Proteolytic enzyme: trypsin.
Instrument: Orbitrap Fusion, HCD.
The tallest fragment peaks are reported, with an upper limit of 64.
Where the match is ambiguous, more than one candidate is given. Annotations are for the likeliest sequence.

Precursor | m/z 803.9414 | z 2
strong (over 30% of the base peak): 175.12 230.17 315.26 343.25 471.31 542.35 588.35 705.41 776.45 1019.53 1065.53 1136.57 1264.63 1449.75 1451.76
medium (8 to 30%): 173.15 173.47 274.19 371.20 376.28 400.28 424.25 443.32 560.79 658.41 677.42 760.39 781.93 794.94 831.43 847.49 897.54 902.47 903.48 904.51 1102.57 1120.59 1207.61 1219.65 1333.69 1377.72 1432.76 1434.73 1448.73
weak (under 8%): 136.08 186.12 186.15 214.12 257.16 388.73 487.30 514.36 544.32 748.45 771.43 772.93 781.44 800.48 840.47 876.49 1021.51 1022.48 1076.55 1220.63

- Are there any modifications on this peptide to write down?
  Yes, the peptide bears a TMT 6/10/11-plex tag on the N-terminus.

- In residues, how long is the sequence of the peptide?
  Residue count: 14.

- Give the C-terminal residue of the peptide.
  Arginine (R)

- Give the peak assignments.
  imm. Y (136.08) | y1 (175.12) | VN-CO internal (186.12) | VN internal (214.12) | intact tag (230.17) | y2-NH3 (257.16) | y2 (274.19) | a1 (315.26) | b1 (343.25) | y3-NH3 (371.20) | b2 (400.28) | a3 (443.32) | b3 (471.31) | y4 (487.30) | a4 (514.36) | b4 (542.35) | y5 (588.35) | a5 (677.42) | b5 (705.41) | a6 (748.45) | y7 (760.39) | b6 (776.45) | prec-H2O^2 (794.94) | y8 (831.43) | b7 (847.49) | y9 (902.47) | b8 (904.51) | b9 (1019.53) | y10 (1065.53) | b10-H2O (1102.57) | b10 (1120.59) | y11 (1136.57) | y12 (1207.61) | b11 (1219.65) | y13 (1264.63) | b12 (1333.69) | b13 (1432.76)

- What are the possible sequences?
  [+229.1629]-LGAAYAAGDTVNVR (confidence 99%)